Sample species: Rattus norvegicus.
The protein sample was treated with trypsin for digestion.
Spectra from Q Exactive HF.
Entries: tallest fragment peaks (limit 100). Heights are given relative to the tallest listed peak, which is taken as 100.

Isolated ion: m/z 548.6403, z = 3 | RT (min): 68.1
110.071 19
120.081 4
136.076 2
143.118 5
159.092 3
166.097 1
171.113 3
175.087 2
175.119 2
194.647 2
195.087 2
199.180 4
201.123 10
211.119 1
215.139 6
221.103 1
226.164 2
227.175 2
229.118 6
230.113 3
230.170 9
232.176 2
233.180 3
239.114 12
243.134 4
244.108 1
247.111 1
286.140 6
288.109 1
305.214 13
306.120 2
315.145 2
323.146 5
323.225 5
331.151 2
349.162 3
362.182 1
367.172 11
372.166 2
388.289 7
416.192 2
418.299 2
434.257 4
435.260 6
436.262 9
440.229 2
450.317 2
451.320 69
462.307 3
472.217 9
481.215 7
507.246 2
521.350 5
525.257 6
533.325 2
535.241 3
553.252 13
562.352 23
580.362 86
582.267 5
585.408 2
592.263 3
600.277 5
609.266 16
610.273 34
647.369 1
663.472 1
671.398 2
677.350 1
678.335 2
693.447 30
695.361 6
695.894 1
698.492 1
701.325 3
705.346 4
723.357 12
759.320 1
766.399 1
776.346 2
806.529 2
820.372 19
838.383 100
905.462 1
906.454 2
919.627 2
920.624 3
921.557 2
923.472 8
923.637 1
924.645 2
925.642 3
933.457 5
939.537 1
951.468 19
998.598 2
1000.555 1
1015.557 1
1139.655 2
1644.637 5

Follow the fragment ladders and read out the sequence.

The precursor ion at m/z 548.6403 carries charge 3+, so its neutral mass is 1642.899 Da.

In the y series, reading runs from the C-terminus and begins at water plus a proton (19.018):
y1 451.320: +432.302 = K(+304.21)
y2 580.362: +129.042 = E
y3 693.447: +113.085 = L/I
y4 806.529: +113.082 = L/I
y5 921.557: +115.028 = D
Delta (MH+ - last y): 722.35 = unidentified residues

From a start of one proton (1.007), the b ions read from the N-terminal end:
b2 239.114: +238.107 = tentatively H + T, order unknown
b3 367.172: +128.058 = Q
b4 553.252: +186.080 = W
b5 610.273: +57.021 = G
b6 723.357: +113.084 = L/I
b7 838.383: +115.026 = D
b8 951.468: +113.085 = L/I
From the final b ion to the whole peptide (MH+ minus water): 674.43 = unidentified residues

Reading, N- to C-terminus: (238.107 Da)QWGLDLLEK[TMTpro] (unresolved stretches are given as masses). Leu and Ile weigh the same, so both are written L.

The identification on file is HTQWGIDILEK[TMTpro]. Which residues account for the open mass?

HT weighs 238.107, for the gap of 238.107.
Calculated mass 1642.900 Da; observed 1642.899 Da.

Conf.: 99%
Peak assignments: 451.320 y(1); 226.164 y(1)++; 580.362 y(2); 693.447 y(3); 806.529 y(4); 921.557 y(5); 239.114 b(2); 367.172 b(3); 553.252 b(4); 610.273 b(5); 723.357 b(6); 362.182 b(6)++; 838.383 b(7); 951.468 b(8); 562.352 y(2)-H2O; 221.103 b(2)-H2O; 349.162 b(3)-H2O; 175.087 b(3)-H2O++; 535.241 b(4)-H2O; 592.263 b(5)-H2O; 705.346 b(6)-H2O; 820.372 b(7)-H2O; 933.457 b(8)-H2O; 211.119 a(2); 525.257 a(4); 695.361 a(6); 923.472 a(8); 143.118 int GI-CO; 171.113 int GI; 199.180 int IL-CO; 201.123 int ID-CO; 215.139 int LE-CO; 227.175 int IL; 229.118 int ID; 230.113 int TQ; 243.134 int LE; 244.108 int WG; 286.140 int GID; 315.145 int QW; 372.166 int QWG; 416.192 int TQW; 472.217 int WGID; 110.071 Imm-H; 159.092 Imm-W; 305.214 intact tag